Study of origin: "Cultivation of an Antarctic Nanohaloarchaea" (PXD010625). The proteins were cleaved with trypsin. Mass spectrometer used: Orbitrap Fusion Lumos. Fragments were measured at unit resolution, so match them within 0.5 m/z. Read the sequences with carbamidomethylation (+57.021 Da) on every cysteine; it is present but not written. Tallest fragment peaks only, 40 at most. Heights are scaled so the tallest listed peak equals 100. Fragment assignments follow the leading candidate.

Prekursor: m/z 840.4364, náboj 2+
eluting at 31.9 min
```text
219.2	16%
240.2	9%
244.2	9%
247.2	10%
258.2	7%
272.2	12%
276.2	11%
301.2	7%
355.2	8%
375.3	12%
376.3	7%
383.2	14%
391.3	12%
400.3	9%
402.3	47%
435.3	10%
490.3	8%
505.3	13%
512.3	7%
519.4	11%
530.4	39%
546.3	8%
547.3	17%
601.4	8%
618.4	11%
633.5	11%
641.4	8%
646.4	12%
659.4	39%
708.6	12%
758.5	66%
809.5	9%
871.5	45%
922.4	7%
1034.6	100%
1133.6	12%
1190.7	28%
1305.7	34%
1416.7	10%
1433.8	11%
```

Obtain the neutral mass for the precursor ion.
1678.858 Da. Working: subtract the proton mass 1.00728 from the m/z, then multiply by 2.

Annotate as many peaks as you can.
{"402.3": "y5", "530.4": "y6 +K", "659.4": "y7 +E", "758.5": "y8 +V", "871.5": "y9 +I", "1034.6": "y10 +Y", "1133.6": "y11 +V", "1190.7": "y12 +G", "1305.7": "y13 +D", "1433.8": "y14 +Q", "247.2": "b2 +VF", "375.3": "b3 +Q", "490.3": "b4 +D", "547.3": "b5 +G", "646.4": "b6 +V", "809.5": "b7 +Y", "922.4": "b8 +I", "512.3": "y6-H2O", "641.4": "y7-H2O", "1416.7": "y14-NH3", "708.6": "y14-H2O^2", "219.2": "a2", "519.4": "a5", "618.4": "a6"}

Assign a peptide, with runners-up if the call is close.
VFQDGVYIVEKPTGGA
Confidence: secure, 99%